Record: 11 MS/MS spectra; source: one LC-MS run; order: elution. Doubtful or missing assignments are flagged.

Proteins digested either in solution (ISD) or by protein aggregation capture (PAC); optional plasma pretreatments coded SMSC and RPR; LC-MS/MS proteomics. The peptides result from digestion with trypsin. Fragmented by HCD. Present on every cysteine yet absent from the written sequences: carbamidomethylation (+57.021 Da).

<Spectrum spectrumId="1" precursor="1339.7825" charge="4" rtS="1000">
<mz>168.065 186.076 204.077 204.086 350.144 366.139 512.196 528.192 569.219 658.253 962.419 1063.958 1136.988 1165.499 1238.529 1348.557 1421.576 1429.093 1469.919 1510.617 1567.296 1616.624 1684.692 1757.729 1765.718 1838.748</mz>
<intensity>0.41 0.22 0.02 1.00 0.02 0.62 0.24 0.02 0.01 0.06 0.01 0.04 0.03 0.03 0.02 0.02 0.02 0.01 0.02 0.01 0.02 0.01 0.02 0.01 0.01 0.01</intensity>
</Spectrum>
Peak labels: no assignments
Candidate: none found

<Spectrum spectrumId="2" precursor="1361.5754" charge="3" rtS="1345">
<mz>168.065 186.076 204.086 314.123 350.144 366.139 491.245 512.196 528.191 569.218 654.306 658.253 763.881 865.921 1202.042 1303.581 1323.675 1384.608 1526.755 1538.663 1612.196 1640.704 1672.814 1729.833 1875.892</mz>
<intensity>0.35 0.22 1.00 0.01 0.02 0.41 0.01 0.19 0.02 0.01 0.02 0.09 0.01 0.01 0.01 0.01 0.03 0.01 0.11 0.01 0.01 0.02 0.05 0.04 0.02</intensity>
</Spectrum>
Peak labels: 491.245 -> y4 | 654.306 -> y5 | 168.065 -> oxonium HexNAc-2H2O | 186.076 -> oxonium HexNAc-H2O | 204.086 -> oxonium HexNAc | 366.139 -> oxonium HexHexNAc | 512.196 -> oxonium HexHexNAcFuc | 528.191 -> oxonium Hex2HexNAc | 763.881 -> Y1^2 | 1323.675 -> Y0 | 1526.755 -> Y1 | 1672.814 -> Y1+Fuc | 1729.833 -> Y2 | 1875.892 -> Y2+Fuc
Candidate: IVNETLYENTK, glycosylated (about 2758 Da of glycan, composition uncertain), taking the precursor as the M+1 isotope peak (fairly high)

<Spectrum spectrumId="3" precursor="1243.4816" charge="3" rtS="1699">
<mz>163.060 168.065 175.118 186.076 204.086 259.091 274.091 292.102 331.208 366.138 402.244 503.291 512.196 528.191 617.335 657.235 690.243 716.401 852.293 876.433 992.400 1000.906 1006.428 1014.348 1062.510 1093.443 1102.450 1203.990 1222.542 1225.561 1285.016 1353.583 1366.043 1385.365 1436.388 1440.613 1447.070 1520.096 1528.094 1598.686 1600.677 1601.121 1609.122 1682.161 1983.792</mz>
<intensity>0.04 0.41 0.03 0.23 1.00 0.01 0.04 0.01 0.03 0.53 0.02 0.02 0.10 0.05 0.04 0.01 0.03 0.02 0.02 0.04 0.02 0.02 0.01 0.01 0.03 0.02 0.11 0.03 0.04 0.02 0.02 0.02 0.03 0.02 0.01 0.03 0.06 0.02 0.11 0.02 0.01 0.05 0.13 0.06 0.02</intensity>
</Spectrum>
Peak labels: 175.118 -> y1 | 331.208 -> y3 | 402.244 -> y4 | 503.291 -> y5 | 617.335 -> y6 | 716.401 -> y7 | 876.433 -> y8 | 1062.510 -> y9 | 1222.542 -> y10 | 1353.583 -> y11 | 1440.613 -> y12 | 1598.686 -> y14 | 168.065 -> oxonium HexNAc-2H2O | 186.076 -> oxonium HexNAc-H2O | 204.086 -> oxonium HexNAc | 366.138 -> oxonium HexHexNAc | 512.196 -> oxonium HexHexNAcFuc | 528.191 -> oxonium Hex2HexNAc | 1000.906 -> Y0^2 | 1102.450 -> Y1^2 | 1203.990 -> Y2^2 | 1285.016 -> Y3^2 | 1366.043 -> Y4^2 | 1447.070 -> Y5^2
Candidate: QCNGTSMCWCVNTAGVR, glycosylated (about 1728 Da of glycan, composition uncertain) (fairly high)

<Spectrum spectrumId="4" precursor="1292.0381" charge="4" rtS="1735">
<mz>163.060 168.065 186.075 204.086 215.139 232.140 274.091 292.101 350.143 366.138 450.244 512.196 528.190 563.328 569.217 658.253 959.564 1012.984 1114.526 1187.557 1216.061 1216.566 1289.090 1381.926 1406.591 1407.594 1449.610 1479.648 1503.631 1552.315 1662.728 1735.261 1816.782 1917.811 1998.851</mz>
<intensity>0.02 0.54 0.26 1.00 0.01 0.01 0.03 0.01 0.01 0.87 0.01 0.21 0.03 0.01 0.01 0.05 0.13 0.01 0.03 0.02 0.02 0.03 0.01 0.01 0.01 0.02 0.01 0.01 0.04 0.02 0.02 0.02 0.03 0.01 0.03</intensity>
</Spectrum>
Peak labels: 232.140 -> y2 | 450.244 -> y4 | 563.328 -> y5 | 959.564 -> y9 | 168.065 -> oxonium HexNAc-2H2O | 186.075 -> oxonium HexNAc-H2O | 204.086 -> oxonium HexNAc | 274.091 -> oxonium NeuAc-H2O | 292.101 -> oxonium NeuAc | 366.138 -> oxonium HexHexNAc | 512.196 -> oxonium HexHexNAcFuc | 528.190 -> oxonium Hex2HexNAc | 1012.984 -> Y0^2 | 1114.526 -> Y1^2 | 1187.557 -> Y1+Fuc^2 | 1216.061 -> Y2^2 | 1289.090 -> Y2+Fuc^2 | 1216.566 -> Y2^2 13C
Candidate: SSCGKENTSDPSLVIAFGR carrying about 3139 Da of N-glycan of unsettled composition, taking the precursor as the M+1 isotope peak (fairly high)

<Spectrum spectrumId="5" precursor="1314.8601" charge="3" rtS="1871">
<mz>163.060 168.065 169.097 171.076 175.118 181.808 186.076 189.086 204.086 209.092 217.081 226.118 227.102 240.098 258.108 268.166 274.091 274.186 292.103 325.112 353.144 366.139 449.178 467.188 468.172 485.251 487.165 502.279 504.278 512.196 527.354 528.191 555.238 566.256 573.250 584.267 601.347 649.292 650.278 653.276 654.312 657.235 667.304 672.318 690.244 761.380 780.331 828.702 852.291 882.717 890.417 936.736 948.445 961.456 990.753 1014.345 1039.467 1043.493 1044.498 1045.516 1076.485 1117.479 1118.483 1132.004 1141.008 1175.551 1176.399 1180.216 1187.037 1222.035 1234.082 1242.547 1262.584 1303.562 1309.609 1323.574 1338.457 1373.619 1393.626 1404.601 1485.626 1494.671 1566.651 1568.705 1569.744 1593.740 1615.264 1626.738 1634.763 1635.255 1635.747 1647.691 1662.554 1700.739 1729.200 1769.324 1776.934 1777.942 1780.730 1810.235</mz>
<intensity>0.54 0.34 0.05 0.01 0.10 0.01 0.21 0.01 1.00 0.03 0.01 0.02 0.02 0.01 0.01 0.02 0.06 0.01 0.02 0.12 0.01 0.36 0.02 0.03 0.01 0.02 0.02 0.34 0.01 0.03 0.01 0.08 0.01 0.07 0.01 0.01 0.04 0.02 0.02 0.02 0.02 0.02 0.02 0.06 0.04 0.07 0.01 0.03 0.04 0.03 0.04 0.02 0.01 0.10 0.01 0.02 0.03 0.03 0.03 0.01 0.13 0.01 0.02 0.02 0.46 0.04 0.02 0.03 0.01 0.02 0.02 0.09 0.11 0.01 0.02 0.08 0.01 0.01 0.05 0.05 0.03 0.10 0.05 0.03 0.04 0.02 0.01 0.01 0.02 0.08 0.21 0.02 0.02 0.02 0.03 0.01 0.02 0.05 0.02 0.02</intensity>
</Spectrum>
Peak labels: 175.118 -> y1 | 274.186 -> y2 | 502.279 -> y4 | 601.347 -> y5 | 761.380 -> y6 | 890.417 -> y7 | 961.456 -> y8 | 1076.485 -> y9 | 1175.551 -> y10 | 1262.584 -> y11 | 1393.626 -> y12 | 1494.671 -> y13 | 1593.740 -> y14 | 227.102 -> b2 | 584.267 -> b6 | 1117.479 -> b11 | 485.251 -> y4-NH3 | 209.092 -> b2-H2O | 353.144 -> b4-H2O | 467.188 -> b5-H2O | 468.172 -> b5-NH3 | 566.256 -> b6-H2O | 667.304 -> b7-H2O | 168.065 -> oxonium HexNAc-2H2O | 186.076 -> oxonium HexNAc-H2O | 204.086 -> oxonium HexNAc | 366.139 -> oxonium HexHexNAc | 528.191 -> oxonium Hex2HexNAc | 828.702 -> Y2^3 | 882.717 -> Y3^3 | 936.736 -> Y4^3 | 990.753 -> Y5^3 | 1039.467 -> Y0^2 | 1141.008 -> Y1^2 | 1242.547 -> Y2^2 | 1323.574 -> Y3^2 | 1404.601 -> Y4^2 | 1485.626 -> Y5^2
Candidate: EPGSNVTMSVDAECVPMVR with an N-glycan of about 1865 Da, composition not settled (fairly high)

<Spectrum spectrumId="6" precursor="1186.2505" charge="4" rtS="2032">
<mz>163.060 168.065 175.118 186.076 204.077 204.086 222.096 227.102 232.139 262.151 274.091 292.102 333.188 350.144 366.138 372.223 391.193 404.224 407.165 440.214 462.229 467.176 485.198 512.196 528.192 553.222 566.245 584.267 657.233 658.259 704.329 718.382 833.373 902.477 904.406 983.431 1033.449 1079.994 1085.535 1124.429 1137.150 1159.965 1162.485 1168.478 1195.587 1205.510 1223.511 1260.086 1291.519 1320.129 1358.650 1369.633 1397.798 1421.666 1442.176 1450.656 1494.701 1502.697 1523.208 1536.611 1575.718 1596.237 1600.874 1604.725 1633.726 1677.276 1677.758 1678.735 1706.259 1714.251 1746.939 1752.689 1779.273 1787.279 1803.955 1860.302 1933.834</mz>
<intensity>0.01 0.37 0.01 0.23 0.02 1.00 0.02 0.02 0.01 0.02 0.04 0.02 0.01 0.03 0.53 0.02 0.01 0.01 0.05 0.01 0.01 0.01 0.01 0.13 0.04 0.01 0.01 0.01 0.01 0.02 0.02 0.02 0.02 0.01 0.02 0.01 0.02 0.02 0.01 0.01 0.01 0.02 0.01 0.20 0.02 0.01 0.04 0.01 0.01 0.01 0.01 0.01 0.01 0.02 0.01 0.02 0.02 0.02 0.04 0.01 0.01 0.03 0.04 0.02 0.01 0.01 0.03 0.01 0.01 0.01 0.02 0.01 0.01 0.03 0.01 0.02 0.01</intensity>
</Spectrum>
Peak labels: 175.118 -> y1 | 232.139 -> y2 | 333.188 -> y3 | 404.224 -> y4 | 718.382 -> y7 | 1195.587 -> y11 | 1358.650 -> y12 | 168.065 -> oxonium HexNAc-2H2O | 186.076 -> oxonium HexNAc-H2O | 204.086 -> oxonium HexNAc | 274.091 -> oxonium NeuAc-H2O | 292.102 -> oxonium NeuAc | 366.138 -> oxonium HexHexNAc | 512.196 -> oxonium HexHexNAcFuc | 528.192 -> oxonium Hex2HexNAc | 657.233 -> oxonium HexHexNAcNeuAc | 1260.086 -> Y1+Fuc^2 | 1369.633 -> Y3^2 | 1450.656 -> Y4^2
Candidate: ITPNNNGTYACFVSNLATGR plus an N-glycan near 2571 Da; its composition is open, taking the precursor as the M+1 isotope peak (fairly high)

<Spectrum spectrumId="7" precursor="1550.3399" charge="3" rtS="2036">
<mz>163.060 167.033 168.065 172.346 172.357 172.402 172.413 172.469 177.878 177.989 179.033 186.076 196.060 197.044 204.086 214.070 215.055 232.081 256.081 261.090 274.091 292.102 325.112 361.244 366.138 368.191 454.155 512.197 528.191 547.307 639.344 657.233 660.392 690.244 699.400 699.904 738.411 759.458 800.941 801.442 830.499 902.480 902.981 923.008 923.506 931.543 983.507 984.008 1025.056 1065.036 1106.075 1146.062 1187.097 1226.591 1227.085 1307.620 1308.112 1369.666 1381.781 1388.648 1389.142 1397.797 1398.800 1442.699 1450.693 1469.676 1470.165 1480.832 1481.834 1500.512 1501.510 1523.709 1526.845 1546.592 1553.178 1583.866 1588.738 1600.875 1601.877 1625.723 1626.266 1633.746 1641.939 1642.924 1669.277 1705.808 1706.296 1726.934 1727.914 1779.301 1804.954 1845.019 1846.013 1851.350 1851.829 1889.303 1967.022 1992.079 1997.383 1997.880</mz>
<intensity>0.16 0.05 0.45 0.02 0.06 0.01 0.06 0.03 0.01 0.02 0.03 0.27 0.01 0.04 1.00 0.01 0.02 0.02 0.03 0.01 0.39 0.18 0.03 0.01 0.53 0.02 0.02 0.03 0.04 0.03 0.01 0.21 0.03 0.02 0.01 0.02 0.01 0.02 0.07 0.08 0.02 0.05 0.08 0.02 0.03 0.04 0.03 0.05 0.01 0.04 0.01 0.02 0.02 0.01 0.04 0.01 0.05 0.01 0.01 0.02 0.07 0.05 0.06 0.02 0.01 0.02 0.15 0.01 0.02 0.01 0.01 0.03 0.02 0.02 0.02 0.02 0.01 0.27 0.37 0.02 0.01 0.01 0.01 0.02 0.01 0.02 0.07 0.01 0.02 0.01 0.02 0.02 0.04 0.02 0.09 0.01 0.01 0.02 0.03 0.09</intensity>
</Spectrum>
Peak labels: 361.244 -> y3 | 547.307 -> y5 | 660.392 -> y6 | 759.458 -> y7 | 830.499 -> y8 | 931.543 -> y9 | 368.191 -> b4 | 639.344 -> b7 | 738.411 -> b8 | 168.065 -> oxonium HexNAc-2H2O | 186.076 -> oxonium HexNAc-H2O | 204.086 -> oxonium HexNAc | 274.091 -> oxonium NeuAc-H2O | 292.102 -> oxonium NeuAc | 366.138 -> oxonium HexHexNAc | 512.197 -> oxonium HexHexNAcFuc | 528.191 -> oxonium Hex2HexNAc | 657.233 -> oxonium HexHexNAcNeuAc | 699.400 -> Y0^2 | 800.941 -> Y1^2 | 902.480 -> Y2^2 | 983.507 -> Y3^2 | 1397.797 -> Y0 | 1600.875 -> Y1 | 699.904 -> Y0^2 13C | 801.442 -> Y1^2 13C | 902.981 -> Y2^2 13C | 984.008 -> Y3^2 13C | 1398.800 -> Y0 13C | 1601.877 -> Y1 13C
Candidate: VPGNVTAVLGETLK, glycosylated (about 3251 Da of glycan, composition uncertain) (fairly high)

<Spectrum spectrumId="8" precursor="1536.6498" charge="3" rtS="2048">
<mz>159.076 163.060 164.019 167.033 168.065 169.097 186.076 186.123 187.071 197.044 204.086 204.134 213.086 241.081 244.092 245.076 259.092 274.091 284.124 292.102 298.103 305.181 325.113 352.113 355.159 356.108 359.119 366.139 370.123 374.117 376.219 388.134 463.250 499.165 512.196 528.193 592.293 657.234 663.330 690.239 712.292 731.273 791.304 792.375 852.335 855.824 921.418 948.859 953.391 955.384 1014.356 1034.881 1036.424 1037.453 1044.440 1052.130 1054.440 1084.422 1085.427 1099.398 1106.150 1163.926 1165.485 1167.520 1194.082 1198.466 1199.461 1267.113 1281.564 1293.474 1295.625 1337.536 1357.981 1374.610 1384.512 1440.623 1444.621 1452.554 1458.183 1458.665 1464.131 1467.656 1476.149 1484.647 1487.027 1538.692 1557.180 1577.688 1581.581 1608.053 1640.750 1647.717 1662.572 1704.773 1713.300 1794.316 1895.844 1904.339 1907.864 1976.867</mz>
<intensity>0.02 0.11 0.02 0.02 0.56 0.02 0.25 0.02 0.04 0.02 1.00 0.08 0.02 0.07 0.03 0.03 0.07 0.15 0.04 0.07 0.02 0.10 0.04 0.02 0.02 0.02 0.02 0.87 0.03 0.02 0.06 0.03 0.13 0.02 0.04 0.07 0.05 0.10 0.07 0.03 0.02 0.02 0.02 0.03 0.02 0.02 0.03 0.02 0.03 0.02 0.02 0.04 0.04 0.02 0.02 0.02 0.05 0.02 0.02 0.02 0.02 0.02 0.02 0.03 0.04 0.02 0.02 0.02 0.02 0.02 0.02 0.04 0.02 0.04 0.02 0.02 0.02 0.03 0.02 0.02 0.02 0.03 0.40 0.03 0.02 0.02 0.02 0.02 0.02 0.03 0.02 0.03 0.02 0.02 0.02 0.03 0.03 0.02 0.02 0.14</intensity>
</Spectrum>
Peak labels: 852.335 -> y6 | 953.391 -> y7 | 1054.440 -> y8 | 1167.520 -> y9 | 1281.564 -> y10 | 1444.621 -> y11 | 1704.773 -> y13 | 1044.440 -> b10 | 1467.656 -> b13 | 1036.424 -> y8-H2O | 168.065 -> oxonium HexNAc-2H2O | 186.076 -> oxonium HexNAc-H2O | 204.086 -> oxonium HexNAc | 366.139 -> oxonium HexHexNAc | 512.196 -> oxonium HexHexNAcFuc | 528.193 -> oxonium Hex2HexNAc | 1052.130 -> Y2^3 | 1106.150 -> Y3^3 | 1374.610 -> Y0^2 | 1476.149 -> Y1^2 | 1577.688 -> Y2^2
Candidate: DVGSCPNSQVFLYNLTTCQQTCR, glycosylated (about 1858 Da of glycan, composition uncertain), taking the precursor as the M+2 isotope peak (fairly high)

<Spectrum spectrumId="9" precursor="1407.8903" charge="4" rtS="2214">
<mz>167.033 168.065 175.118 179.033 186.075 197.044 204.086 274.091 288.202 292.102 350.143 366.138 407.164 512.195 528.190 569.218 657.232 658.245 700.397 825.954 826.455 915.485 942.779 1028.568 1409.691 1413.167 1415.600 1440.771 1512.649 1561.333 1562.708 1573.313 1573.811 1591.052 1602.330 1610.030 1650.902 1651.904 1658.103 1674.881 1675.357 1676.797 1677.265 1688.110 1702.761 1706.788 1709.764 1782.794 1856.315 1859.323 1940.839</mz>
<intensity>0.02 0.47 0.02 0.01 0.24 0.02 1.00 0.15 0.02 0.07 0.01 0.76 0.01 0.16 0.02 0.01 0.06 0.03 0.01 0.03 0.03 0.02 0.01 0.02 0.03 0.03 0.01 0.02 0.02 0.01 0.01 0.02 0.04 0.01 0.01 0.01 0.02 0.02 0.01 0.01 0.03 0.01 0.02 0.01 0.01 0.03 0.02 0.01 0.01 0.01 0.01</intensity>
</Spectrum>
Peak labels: no assignments
Candidate: unassigned

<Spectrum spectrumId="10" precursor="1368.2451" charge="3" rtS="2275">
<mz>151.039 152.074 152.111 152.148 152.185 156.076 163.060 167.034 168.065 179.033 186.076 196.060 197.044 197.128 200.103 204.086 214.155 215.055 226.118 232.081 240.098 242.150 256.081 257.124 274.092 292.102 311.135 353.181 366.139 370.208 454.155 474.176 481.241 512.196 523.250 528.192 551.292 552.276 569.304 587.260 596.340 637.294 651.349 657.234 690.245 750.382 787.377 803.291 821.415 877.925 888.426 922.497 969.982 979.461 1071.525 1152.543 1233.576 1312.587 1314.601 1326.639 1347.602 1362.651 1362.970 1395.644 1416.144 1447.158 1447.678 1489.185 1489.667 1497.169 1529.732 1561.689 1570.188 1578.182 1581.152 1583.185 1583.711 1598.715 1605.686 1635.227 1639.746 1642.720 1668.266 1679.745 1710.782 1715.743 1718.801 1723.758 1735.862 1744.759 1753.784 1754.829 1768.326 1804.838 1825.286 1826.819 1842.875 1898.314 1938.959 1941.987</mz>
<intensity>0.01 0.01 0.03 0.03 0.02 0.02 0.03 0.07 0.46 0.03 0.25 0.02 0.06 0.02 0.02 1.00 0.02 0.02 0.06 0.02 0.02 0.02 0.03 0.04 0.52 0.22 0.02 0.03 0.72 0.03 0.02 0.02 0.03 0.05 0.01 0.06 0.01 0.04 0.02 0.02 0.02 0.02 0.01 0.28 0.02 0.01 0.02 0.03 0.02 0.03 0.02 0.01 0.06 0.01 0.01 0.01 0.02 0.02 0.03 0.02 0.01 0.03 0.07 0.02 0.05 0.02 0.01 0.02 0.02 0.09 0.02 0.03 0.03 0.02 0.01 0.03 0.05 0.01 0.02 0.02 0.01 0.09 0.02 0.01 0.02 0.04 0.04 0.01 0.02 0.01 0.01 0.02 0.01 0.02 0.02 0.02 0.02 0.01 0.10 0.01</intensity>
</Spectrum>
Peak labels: 156.076 -> y1 | 257.124 -> y2 | 474.176 -> y4 | 587.260 -> y5 | 787.377 -> y7 | 888.426 -> y8 | 1326.639 -> y12 | 168.065 -> oxonium HexNAc-2H2O | 186.076 -> oxonium HexNAc-H2O | 204.086 -> oxonium HexNAc | 274.092 -> oxonium NeuAc-H2O | 292.102 -> oxonium NeuAc | 366.139 -> oxonium HexHexNAc | 528.192 -> oxonium Hex2HexNAc | 657.234 -> oxonium HexHexNAcNeuAc | 969.982 -> Y1^2 | 1071.525 -> Y2^2 | 1152.543 -> Y3^2 | 1233.576 -> Y4^2 | 1314.601 -> Y5^2 | 1735.862 -> Y0 | 1938.959 -> Y1 | 226.118 -> int. PQ
Candidate: ALPQPQNVTSLLGCTH carrying about 2367 Da of N-glycan of unsettled composition (fairly high)

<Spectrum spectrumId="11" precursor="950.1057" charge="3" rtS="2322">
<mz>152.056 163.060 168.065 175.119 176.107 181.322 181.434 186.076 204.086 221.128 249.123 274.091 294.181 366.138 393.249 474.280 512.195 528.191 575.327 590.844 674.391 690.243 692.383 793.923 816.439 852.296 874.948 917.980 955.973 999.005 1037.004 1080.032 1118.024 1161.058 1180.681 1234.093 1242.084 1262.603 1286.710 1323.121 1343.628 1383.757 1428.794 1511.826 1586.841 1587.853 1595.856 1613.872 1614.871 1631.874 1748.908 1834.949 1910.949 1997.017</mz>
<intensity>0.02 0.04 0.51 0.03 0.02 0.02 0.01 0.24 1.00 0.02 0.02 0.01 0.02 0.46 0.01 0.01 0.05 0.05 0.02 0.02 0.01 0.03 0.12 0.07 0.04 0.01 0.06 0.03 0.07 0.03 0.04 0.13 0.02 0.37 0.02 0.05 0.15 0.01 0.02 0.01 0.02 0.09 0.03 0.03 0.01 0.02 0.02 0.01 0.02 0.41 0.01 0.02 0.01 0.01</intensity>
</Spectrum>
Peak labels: 175.119 -> y1 | 474.280 -> y3 | 575.327 -> y4 | 674.391 -> y5 | 1180.681 -> y10 | 590.844 -> y10^2 | 249.123 -> b2 | 221.128 -> a2 | 168.065 -> oxonium HexNAc-2H2O | 186.076 -> oxonium HexNAc-H2O | 204.086 -> oxonium HexNAc | 366.138 -> oxonium HexHexNAc | 528.191 -> oxonium Hex2HexNAc | 816.439 -> Y1^2 | 917.980 -> Y2^2 | 999.005 -> Y3^2 | 1080.032 -> Y4^2 | 1161.058 -> Y5^2 | 1428.794 -> Y0 | 1631.874 -> Y1 | 1834.949 -> Y2 | 1997.017 -> Y3 | 294.181 -> int. PPV | 393.249 -> int. PPVV
Candidate: FTPPVVNVTWLR carrying about 1420 Da of N-glycan of unsettled composition (fairly high)